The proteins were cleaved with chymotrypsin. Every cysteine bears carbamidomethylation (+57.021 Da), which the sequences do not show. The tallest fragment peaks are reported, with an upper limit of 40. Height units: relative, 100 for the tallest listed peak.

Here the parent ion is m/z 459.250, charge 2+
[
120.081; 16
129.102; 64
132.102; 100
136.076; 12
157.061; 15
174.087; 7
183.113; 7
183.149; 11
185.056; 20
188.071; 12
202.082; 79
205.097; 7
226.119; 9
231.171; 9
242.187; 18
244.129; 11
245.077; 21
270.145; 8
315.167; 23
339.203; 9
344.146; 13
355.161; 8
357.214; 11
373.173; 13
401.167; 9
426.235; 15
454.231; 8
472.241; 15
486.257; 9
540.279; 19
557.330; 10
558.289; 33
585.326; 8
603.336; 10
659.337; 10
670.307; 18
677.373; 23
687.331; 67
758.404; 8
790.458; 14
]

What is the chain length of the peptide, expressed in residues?
Number of residues: 8.

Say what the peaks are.
y1 +L	132.102
y2 +V	231.171
y5 +KDE	603.336
b2 +SN	202.082
b3 +L	315.167
b5 +KD	558.289
b6 +E	687.331
y5-H2O	585.326
b2-NH3	185.056
b4-NH3	426.235
b5-H2O	540.279
b6-NH3	670.307
a2	174.087
a6	659.337
internal LK	242.187
internal KD	244.129
internal DE	245.077
internal DEV	344.146
internal KDE-H2O	355.161
internal LKD	357.214
internal KDE	373.173
internal KDEV	472.241
internal LKDE	486.257

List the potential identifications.
SNLKDEVL (99%)

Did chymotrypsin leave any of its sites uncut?
Missed cleavages: 1; C-terminal to L3.

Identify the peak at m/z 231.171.
That peak, m/z 231.171, is y2: the last 2 residues (VL), charge 1+.

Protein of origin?
Small ribosomal subunit protein uS5 (rps-2, P51403), residues 96 to 103.

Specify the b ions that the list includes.
b2, b3, b5 and b6.